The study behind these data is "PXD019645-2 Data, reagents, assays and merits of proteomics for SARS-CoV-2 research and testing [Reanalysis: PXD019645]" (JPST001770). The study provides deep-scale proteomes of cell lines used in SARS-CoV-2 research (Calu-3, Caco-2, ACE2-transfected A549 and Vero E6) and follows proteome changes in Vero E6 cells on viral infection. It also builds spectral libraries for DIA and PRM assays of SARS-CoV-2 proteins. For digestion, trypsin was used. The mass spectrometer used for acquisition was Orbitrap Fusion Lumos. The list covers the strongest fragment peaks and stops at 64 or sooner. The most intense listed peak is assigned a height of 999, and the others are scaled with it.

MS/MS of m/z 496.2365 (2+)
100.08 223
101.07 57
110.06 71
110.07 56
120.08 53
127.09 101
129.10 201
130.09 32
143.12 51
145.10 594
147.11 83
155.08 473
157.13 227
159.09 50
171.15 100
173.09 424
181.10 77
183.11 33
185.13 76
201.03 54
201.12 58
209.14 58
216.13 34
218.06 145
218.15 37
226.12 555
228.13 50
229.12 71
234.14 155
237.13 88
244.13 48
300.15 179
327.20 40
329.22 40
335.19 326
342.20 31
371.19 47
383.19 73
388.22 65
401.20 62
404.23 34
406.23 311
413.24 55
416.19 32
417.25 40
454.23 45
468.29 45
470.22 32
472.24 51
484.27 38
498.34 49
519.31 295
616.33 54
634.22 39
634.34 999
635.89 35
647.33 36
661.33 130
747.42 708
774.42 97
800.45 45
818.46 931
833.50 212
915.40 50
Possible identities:
#1 GC[Carbamidomethyl]IGEAWAK	high
Calculated monoisotopic mass: 990.4593 Da
Error: -0.9 ppm
Backbone bonds with an ion: 5 of 8
Order taken from the database: G1-C2, G4-A6
What each peak is:
100.08 223 unknown
101.07 57 unknown
110.06 71 unknown
110.07 56 unknown
120.08 53 unknown
127.09 101 unknown
129.10 201 y1-H2O
130.09 32 y1-NH3
143.12 51 unknown
145.10 594 unknown
147.11 83 y1
155.08 473 unknown
157.13 227 unknown
159.09 50 W immonium
171.15 100 unknown
173.09 424 unknown
181.10 77 unknown
183.11 33 unknown
185.13 76 unknown
201.03 54 unknown
201.12 58 y2-NH3
209.14 58 unknown
216.13 34 unknown
218.06 145 b2
218.15 37 y2
226.12 555 unknown
228.13 50 unknown
229.12 71 unknown
234.14 155 unknown
237.13 88 unknown
244.13 48 unknown
300.15 179 unknown
327.20 40 unknown
329.22 40 unknown
335.19 326 unknown
342.20 31 unknown
371.19 47 unknown
383.19 73 unknown
388.22 65 unknown
401.20 62 unknown
404.23 34 y3
406.23 311 unknown
413.24 55 unknown
416.19 32 unknown
417.25 40 unknown
454.23 45 unknown
468.29 45 unknown
470.22 32 unknown
472.24 51 unknown
484.27 38 unknown
498.34 49 unknown
519.31 295 unknown
616.33 54 unknown
634.22 39 unknown
634.34 999 unknown
635.89 35 unknown
647.33 36 unknown
661.33 130 y6
747.42 708 unknown
774.42 97 unknown
800.45 45 unknown
818.46 931 unknown
833.50 212 unknown
915.40 50 unknown